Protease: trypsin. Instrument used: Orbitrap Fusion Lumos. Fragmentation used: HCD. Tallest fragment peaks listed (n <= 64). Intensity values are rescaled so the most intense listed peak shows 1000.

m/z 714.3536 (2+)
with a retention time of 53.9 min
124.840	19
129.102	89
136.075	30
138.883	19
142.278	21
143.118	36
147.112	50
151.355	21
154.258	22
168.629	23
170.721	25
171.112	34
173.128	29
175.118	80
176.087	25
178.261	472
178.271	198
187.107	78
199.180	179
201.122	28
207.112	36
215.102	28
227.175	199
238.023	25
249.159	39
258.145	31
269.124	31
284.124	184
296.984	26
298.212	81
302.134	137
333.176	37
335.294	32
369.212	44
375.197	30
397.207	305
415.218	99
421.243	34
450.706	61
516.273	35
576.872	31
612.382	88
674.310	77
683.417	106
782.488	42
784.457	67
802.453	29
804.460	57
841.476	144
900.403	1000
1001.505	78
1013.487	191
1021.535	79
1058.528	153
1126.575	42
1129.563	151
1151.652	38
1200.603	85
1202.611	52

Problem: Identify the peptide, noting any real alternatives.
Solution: DVSIIPESPDAER
ID confidence: very high, 99%

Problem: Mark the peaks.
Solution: 900.403 is y8, 397.207 is b4-H2O, 227.175 is int II, 1013.487 is y9, 284.124 is b3-H2O, 199.180 is int II-CO, 302.134 is b3, 415.218 is b4, 175.118 is y1, 187.107 is a2, 674.310 is y6, 450.706 is y8++, 1126.575 is y10, 375.197 is y3, 173.128 is int SI-CO, 215.102 is b2, 201.122 is int SI

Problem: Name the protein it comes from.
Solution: Tectonin beta-propeller repeat-containing protein 1 (TECPR1, A0A8I5R0X0, Papio anubis), residues 984 to 996.